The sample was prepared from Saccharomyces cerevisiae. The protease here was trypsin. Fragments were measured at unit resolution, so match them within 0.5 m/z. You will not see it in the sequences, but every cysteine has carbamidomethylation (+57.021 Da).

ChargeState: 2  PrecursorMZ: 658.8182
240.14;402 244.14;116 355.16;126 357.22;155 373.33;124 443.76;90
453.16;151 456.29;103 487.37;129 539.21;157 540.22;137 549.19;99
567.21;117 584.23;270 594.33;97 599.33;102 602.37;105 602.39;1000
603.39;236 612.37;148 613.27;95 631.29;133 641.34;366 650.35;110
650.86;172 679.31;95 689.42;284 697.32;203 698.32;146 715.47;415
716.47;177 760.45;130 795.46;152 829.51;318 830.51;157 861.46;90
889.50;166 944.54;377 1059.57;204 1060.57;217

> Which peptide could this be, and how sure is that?
#1 EQDDNIDNLIK: 0.99

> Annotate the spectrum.
b2-H2O (240.14); b3-H2O (355.16); y3 (373.33); y4 (487.37); b5-H2O (584.23); y10++ (594.33); y5 (602.39); y5 13C (603.39); b6-H2O (697.32); y6 (715.47); y6 13C (716.47); y7 (829.51); y7 13C (830.51); y8 (944.54); y9 (1059.57)

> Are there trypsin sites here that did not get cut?
Missed cleavages: none.

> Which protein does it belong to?
Ubiquitin carboxyl-terminal hydrolase 13 (UBP13, P38187), residues 684 to 694.